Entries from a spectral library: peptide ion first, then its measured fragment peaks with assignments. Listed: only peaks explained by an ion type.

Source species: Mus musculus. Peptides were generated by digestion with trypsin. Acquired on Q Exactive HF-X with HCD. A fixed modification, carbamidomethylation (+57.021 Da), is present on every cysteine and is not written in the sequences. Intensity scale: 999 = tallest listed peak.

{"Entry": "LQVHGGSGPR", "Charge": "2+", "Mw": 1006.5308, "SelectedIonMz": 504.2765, "data": [[101.071, 55, "Imm-Q"], [110.072, 378, "Imm-H"], [175.119, 121, "y1+"], [195.088, 38, "int. HG"], [209.140, 79, "int. VH-CO"], [225.123, 171, "b2-NH3+"], [237.135, 113, "int. VH"], [242.150, 999, "b2+"], [255.145, 42, "y2-NH3+"], [272.173, 46, "y2+"], [329.193, 37, "y3+"], [334.167, 775, "y7++"], [341.219, 112, "b3+"], [383.702, 419, "y8++"], [416.223, 36, "y4+"], [438.727, 191, "y9-H2O++"], [439.220, 314, "y9-NH3++"], [447.730, 97, "y9++"], [473.246, 117, "y5+"], [495.267, 79, "p-H2O++"], [530.269, 942, "y6+"], [650.306, 48, "y7-NH3+"], [667.328, 905, "y7+"], [766.396, 754, "y8+"], [894.446, 39, "y9+"]]}
Reliability: secure

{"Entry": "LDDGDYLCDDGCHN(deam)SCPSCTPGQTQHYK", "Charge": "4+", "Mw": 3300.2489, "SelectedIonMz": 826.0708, "data": [[133.043, 143, "Imm-C(cam)"], [136.076, 179, "Imm-Y"], [147.113, 52, "y1+"], [185.093, 51, "int. PS"], [201.123, 274, "a2+"], [229.118, 324, "b2+"], [249.160, 83, "int. YL-CO"], [277.155, 49, "int. YL"], [288.082, 200, "int. DDG"], [310.177, 89, "y2+"], [336.121, 57, "int. GDY"], [344.145, 122, "b3+"], [403.109, 117, "int. DDGD"], [447.236, 81, "y3+"], [451.148, 85, "int. DGDY"], [479.741, 560, "y8++"], [498.184, 76, "b5-H2O+"], [516.193, 126, "b5+"], [530.266, 108, "y9++"], [661.251, 62, "b6-H2O+"], [676.342, 104, "y5+"], [679.257, 150, "b6+"], [702.323, 150, "y12++"], [792.345, 73, "b7+"], [837.317, 127, "y21+++"], [861.430, 129, "y7+"], [875.011, 73, "y22+++"], [940.814, 51, "b16-H2O++"], [949.812, 72, "b16++"], [958.475, 999, "y8+"], [1059.524, 146, "y9+"], [1117.934, 56, "y19++"], [1175.453, 94, "y20++"], [1219.551, 59, "y10+"], [1255.475, 176, "y21++"], [1311.994, 56, "y22++"]]}
Reliability: probable